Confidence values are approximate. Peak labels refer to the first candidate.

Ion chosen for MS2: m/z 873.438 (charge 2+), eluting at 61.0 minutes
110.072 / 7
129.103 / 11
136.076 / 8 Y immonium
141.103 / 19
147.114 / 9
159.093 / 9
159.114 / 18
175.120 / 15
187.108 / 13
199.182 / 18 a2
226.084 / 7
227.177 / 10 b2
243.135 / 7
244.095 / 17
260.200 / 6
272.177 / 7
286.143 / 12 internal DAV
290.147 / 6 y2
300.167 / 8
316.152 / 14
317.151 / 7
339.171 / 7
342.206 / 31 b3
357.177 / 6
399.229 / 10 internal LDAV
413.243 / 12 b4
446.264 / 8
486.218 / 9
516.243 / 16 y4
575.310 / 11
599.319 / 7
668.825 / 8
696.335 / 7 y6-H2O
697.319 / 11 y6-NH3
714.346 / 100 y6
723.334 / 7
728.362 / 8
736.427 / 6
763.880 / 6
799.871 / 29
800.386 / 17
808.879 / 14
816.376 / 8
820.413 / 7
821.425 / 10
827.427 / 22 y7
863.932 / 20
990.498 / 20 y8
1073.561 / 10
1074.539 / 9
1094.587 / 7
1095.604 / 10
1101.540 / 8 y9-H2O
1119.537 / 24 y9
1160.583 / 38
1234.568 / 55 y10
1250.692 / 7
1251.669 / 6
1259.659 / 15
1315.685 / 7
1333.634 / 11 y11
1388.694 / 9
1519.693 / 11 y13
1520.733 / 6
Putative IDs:
* LLDAVDEYIPTPERD | 0.99
Formula: C77H120N18O28
Theoretical neutral mass: 1744.8519 Da
Explained intensity: 45%
Neutral mass: 1744.861 Da

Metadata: This sample is of Saccharomyces cerevisiae origin. The sample: material: mitochondria; genotype: fmp40 deletion; method: Orbitrap Exploris 480, DDA positive mode. Proteins were cut into peptides with trypsin. Precursor fragmentation: HCD.